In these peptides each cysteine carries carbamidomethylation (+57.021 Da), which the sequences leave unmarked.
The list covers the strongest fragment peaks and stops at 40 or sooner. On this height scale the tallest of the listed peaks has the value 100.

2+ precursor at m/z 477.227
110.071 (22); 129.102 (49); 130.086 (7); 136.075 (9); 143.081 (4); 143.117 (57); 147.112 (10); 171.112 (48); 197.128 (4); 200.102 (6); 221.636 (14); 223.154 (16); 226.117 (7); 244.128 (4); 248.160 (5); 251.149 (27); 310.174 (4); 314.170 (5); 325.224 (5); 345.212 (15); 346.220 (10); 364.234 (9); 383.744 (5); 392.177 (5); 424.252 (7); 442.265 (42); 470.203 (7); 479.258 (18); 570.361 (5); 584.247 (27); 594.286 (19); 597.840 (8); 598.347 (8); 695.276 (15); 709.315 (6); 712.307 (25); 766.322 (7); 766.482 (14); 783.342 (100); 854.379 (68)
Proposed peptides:
1. VAAQNCYK 99%
Modified residues: only the fixed ones | Elemental formula: C40H64N12O13S | Cleavages seen: 7 of 7 | From protein: Triosephosphate isomerase (TPI1, P60174) | Species: Homo sapiens | Observed mass: 952.439 Da | Order not fixed by the main ion series: none
Peaks accounted for: y1-H2O 129.102, y1-NH3 130.086, immonium Y 136.075, int(AA) 143.081, a2 143.117, y1 147.112, b2 171.112, int(AQ) 200.102, y2 310.174, y6(2+) 392.177, y3 470.203, y4 584.247, y5-NH3 695.276, y5 712.307, y6-NH3 766.322, y6 783.342, y7 854.379

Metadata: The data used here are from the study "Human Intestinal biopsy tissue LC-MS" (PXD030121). The origin of the sample is Homo sapiens. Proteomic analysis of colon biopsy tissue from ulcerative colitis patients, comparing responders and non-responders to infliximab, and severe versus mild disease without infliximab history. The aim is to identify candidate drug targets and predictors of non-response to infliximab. The sample: material: colon biopsy tissue; clinical group: severe ulcerative colitis; treatment: none (no infliximab history). Digestion enzyme: trypsin. Recorded with HCD fragmentation (instrument: Orbitrap Exploris 480).